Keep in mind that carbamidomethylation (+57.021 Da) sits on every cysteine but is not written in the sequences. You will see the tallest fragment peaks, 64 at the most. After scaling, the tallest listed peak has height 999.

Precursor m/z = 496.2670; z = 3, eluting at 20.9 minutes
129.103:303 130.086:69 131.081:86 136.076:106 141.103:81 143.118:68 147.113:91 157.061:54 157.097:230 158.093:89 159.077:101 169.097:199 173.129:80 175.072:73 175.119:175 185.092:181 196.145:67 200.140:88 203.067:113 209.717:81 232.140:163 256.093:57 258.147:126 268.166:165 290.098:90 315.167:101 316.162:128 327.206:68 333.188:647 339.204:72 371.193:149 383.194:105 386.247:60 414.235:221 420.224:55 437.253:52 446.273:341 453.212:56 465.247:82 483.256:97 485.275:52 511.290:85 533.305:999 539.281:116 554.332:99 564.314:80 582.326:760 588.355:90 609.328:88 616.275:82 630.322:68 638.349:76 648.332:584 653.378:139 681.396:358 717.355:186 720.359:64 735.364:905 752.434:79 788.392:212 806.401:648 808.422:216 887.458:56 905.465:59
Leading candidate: AKDVPAVASDSITGR (99%)
Modifications: none
Formula: C62H107N19O23
Precursor mass error: +0.3 ppm
Matched intensity: 74%
Backbone bonds with an ion: 13 of 14
Neutral mass: 1485.779 Da
Order not shown by the fragments: A1-K2
Annotated peaks:
129.103 303 ?
130.086 69 ?
131.081 86 internal AS-CO
136.076 106 ?
141.103 81 internal PA-CO
143.118 68 ?
147.113 91 ?
157.061 54 ?
157.097 230 ?
158.093 89 y(1)-NH3
159.077 101 internal AS
169.097 199 internal PA
173.129 80 ?
175.072 73 internal SD-CO
175.119 175 y(1)
185.092 181 ?
196.145 67 ?
200.140 88 b(2)
203.067 113 internal SD
209.717 81 ?
232.140 163 y(2)
256.093 57 ?
258.147 126 internal VAS
268.166 165 internal VPA
290.098 90 internal SDS
315.167 101 b(3)
316.162 128 y(3)-NH3
327.206 68 ?
333.188 647 y(3)
339.204 72 internal PAVA
371.193 149 ?
383.194 105 internal DVPA
386.247 60 ?
414.235 221 b(4)
420.224 55 ?
437.253 52 ?
446.273 341 y(4)
453.212 56 ?
465.247 82 ?
483.256 97 ?
485.275 52 ?
511.290 85 b(5)
533.305 999 y(5)
539.281 116 ?
554.332 99 a(6)
564.314 80 b(6)-H2O
582.326 760 b(6)
588.355 90 ?
609.328 88 ?
616.275 82 ?
630.322 68 y(6)-H2O
638.349 76 ?
648.332 584 y(6)
653.378 139 ?
681.396 358 b(7)
717.355 186 y(7)-H2O
720.359 64 ?
735.364 905 y(7)
752.434 79 b(8)
788.392 212 y(8)-H2O
806.401 648 y(8)
808.422 216 ?
887.458 56 y(9)-H2O
905.465 59 y(9)

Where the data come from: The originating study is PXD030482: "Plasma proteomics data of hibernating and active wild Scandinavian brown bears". organism=Ursus arctos arctos. Experimental condition: material: blood plasma (EDTA); extract: 50K MWCO filter permeate. Protein cleavage by trypsin. Run on Q Exactive HF, fragmented with HCD.